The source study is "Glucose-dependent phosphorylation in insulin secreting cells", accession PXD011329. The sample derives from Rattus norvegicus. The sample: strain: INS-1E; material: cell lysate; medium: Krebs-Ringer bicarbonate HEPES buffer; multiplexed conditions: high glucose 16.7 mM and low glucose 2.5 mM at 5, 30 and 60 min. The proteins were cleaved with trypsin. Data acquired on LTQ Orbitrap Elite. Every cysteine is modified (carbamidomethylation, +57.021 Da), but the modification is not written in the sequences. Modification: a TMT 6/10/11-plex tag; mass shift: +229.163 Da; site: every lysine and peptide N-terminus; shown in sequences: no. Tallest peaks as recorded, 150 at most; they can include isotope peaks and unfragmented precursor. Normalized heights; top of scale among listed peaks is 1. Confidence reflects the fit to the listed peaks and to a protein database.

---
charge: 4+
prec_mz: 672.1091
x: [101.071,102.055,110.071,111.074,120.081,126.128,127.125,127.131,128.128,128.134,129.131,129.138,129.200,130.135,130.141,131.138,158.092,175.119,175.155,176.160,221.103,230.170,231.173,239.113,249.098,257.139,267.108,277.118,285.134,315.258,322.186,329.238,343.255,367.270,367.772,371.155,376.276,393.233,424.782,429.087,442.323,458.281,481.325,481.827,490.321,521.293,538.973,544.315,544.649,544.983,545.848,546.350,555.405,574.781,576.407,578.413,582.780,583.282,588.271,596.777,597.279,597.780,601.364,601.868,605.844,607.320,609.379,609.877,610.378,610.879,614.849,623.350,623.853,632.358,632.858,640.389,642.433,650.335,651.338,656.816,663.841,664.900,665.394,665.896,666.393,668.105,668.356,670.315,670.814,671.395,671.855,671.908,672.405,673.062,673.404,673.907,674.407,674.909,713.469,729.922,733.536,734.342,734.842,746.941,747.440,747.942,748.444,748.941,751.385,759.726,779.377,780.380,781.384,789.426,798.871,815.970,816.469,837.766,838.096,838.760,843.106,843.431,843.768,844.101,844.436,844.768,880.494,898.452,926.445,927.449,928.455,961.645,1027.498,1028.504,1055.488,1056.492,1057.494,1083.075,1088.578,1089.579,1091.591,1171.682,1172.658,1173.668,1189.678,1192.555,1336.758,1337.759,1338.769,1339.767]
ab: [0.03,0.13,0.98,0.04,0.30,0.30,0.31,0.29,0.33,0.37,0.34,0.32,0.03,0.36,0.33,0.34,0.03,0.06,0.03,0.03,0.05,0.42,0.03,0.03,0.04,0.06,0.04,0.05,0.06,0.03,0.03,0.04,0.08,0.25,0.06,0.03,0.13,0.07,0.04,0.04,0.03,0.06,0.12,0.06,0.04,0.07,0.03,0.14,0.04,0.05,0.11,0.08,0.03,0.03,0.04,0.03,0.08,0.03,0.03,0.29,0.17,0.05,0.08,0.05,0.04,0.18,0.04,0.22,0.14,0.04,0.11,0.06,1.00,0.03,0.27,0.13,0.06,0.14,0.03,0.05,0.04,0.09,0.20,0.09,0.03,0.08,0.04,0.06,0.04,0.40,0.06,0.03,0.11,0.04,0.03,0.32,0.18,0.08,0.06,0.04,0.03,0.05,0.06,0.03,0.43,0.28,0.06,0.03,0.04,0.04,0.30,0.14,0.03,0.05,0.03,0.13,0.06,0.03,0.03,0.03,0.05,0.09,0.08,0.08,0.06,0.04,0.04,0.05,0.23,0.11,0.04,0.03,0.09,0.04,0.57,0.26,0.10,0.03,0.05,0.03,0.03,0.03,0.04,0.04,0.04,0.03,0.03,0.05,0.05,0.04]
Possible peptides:
* YQEEFEHFQQELDKK (0.99)
Chemical formula: C114[13C]12H188N25[15N]3O36
Theoretical neutral mass: 2684.4055 Da
Mass error: +0.7 ppm
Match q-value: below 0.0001
Protein: Protein ERGIC-53 (Lman1, Q62902)
Protein positions: 297-311
Species: Rattus norvegicus
Residues whose order the peaks leave open: none
Peak assignments:
immonium Q 101.071
immonium E 102.055
immonium H 110.071
immonium H isotope 111.074
immonium F 120.081
reporter 126.128
reporter 127.125
reporter 127.131
reporter 128.128
reporter 128.134
reporter 129.131
reporter 129.138
reporter 130.135
reporter 130.141
reporter 131.138
whole tag 230.170
whole tag isotope 231.173
int EH-CO 239.113
int EH-H2O 249.098
int HF-CO 257.139
int EH 267.108
int EF 277.118
int HF 285.134
y2 2+ 367.270
y2 2+ isotope 367.772
y1 376.276
b1 393.233
y3 2+ 424.782
y4 2+ 481.325
y4 2+ isotope 481.827
b2 521.293
y9 3+ 544.315
y9 3+ isotope 544.649
y9 3+ 2nd isotope 544.983
y5 2+ 545.848
y5 2+ isotope 546.350
b7 2+ 596.777
b7 2+ isotope 597.279
b7 2+ 2nd isotope 597.780
y6-NH3 2+ 601.364
y6-NH3 2+ isotope 601.868
y6 2+ 609.877
y6 2+ isotope 610.378
y6 2+ 2nd isotope 610.879
b3 650.335
b3 isotope 651.338
y7-H2O 2+ 664.900
y7-NH3 2+ 665.394
y7-NH3 2+ isotope 665.896
y7-NH3 2+ 2nd isotope 666.393
b8 2+ 670.315
b8 2+ isotope 670.814
y7 2+ 673.907
y7 2+ isotope 674.407
y7 2+ 2nd isotope 674.909
y2 733.536
b9 2+ 734.342
b9 2+ isotope 734.842
y8 2+ 747.440
y8 2+ isotope 747.942
y8 2+ 2nd isotope 748.444
y8 2+ 3rd isotope 748.941
a4 751.385
b4 779.377
b4 isotope 780.380
b4 2nd isotope 781.384
y9 2+ 815.970
y9 2+ isotope 816.469
y10 2+ 880.494
a5 898.452
b5 926.445
b5 isotope 927.449
b5 2nd isotope 928.455
y4 961.645
a6 1027.498
a6 isotope 1028.504
b6 1055.488
b6 isotope 1056.492
b6 2nd isotope 1057.494
y13 2+ 1083.075
b7 1192.555